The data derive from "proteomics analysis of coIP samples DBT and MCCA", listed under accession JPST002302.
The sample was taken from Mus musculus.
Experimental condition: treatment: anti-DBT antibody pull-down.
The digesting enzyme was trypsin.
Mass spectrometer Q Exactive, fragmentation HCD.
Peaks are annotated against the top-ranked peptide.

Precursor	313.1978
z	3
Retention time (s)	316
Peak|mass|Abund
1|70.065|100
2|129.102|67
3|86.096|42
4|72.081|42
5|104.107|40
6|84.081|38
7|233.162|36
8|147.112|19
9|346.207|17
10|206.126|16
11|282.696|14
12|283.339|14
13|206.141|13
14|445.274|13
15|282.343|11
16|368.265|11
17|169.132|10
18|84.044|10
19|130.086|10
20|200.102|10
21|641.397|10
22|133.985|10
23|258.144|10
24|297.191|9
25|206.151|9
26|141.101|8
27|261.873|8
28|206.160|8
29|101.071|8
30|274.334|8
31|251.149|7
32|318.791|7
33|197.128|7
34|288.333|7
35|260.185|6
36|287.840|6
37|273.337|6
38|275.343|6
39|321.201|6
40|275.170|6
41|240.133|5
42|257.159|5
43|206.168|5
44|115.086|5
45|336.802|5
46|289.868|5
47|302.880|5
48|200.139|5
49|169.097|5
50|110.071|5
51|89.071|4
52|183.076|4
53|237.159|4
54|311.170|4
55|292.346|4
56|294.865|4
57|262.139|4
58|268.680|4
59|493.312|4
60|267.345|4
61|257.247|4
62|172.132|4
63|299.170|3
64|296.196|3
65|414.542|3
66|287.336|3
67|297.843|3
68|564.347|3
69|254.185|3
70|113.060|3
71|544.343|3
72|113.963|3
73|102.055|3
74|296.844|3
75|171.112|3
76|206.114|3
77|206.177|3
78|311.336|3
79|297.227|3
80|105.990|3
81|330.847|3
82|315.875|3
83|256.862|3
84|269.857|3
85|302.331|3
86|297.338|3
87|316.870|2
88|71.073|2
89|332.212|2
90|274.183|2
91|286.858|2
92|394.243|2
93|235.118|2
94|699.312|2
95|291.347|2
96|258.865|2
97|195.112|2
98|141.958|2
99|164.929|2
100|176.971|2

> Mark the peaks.
147.112 y1 +K, 275.170 y2 +Q, 346.207 y3 +A, 445.274 y4 +V, 544.343 y5 +V, 641.397 y6 +P, 321.201 y6++, 169.097 b2 +PA, 297.191 b3 +K, 394.243 b4 +P, 493.312 b5 +V, 332.212 b7++ +VA, 129.102 y1-H2O, 130.086 y1-NH3, 257.159 y2-H2O, 258.144 y2-NH3, 141.101 a2, 296.196 int PVV, 299.170 int VAQ, 70.065 imm. P, 72.081 imm. V, 84.044 imm. Q-NH3, 84.081 imm. K-NH3, 101.071 imm. Q

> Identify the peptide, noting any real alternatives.
PAKPVVAQK (firm, 99%)

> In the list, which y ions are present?
y1, y2, y3, y4, y5 and y6.